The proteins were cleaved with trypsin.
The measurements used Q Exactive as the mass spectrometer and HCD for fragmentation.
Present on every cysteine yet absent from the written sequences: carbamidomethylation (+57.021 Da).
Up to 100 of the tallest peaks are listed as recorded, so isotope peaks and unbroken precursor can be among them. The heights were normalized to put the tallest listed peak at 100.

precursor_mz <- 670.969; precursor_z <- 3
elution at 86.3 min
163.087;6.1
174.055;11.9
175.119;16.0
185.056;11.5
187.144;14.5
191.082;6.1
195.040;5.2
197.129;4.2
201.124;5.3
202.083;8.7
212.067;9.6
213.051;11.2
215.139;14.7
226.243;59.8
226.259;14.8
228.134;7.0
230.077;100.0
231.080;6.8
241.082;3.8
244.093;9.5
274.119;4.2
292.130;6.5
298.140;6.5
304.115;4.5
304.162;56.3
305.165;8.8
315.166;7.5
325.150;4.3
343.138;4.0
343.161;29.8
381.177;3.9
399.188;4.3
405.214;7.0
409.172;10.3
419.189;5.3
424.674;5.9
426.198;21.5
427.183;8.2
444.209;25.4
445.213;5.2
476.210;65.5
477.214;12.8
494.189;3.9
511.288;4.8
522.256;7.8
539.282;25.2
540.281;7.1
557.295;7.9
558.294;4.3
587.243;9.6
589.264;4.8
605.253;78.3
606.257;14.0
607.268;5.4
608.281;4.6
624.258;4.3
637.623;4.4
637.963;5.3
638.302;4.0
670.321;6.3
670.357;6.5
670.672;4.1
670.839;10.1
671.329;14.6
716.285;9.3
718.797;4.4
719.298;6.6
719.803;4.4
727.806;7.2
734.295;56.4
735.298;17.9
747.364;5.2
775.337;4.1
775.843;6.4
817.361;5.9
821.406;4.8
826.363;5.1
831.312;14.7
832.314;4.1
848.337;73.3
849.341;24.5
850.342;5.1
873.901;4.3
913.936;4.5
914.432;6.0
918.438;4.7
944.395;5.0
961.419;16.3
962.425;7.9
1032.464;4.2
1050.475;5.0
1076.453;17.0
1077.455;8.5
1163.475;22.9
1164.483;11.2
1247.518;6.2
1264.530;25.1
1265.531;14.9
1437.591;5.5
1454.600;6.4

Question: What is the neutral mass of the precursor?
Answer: 2009.885 Da = 3 × (m/z − 1.00728).

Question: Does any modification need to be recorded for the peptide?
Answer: Yes, the following: oxidation to kynurenine on W6.

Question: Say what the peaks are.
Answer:
y1 175.119
LT-CO internal 187.144
LT-H2O internal 197.129
a2 202.083
b2-H2O 212.067
b2-NH3 213.051
LT internal 215.139
NL internal 228.134
b2 230.077
b2 iso1 231.080
NE internal 244.093
W[+3.9949]T-H2O internal 274.119
W[+3.9949]T internal 292.130
TSD internal 304.115
y2 304.162
y2 iso1 305.165
a3 315.166
b3-H2O 325.150
b3 343.161
TLW[+3.9949] internal 405.214
y3 419.189
y7(2+) 424.674
b4-H2O 426.198
b4-NH3 427.183
b4 444.209
b4 iso1 445.213
y4 476.210
y4 iso1 477.214
W[+3.9949]TSD internal 494.189
b5-H2O 539.282
b5-H2O iso1 540.281
b5 557.295
b5 iso1 558.294
y5-H2O 587.243
y5 605.253
y5 iso1 606.257
y11-NH3(2+) 624.258
y6-H2O 716.285
y12-H2O(2+) 718.797
y12-NH3(2+) 719.298
y12-NH3(2+) iso1 719.803
y12(2+) 727.806
y6 734.295
y6 iso1 735.298
b6 747.364
y13-H2O(2+) 775.337
y13-H2O(2+) iso1 775.843
y14-NH3(2+) 826.363
y7-NH3 831.312
y7-NH3 iso1 832.314
y7 848.337
y7 iso1 849.341
y7 iso2 850.342
y8-NH3 944.395
y8 961.419
y8 iso1 962.425
b9-H2O 1032.464
b9 1050.475
y9 1076.453
y9 iso1 1077.455
y10 1163.475
y10 iso1 1164.483
y11 1264.530
y11 iso1 1265.531
y12 1454.600

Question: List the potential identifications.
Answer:
1. DNLTLW[+3.9949]TSDLNEEGDER - 90%

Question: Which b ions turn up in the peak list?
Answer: b2, b3, b4, b5, b6 and b9.

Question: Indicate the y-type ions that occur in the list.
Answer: y1, y2, y3, y4, y5, y6, y7, y8, y9, y10, y11 and y12.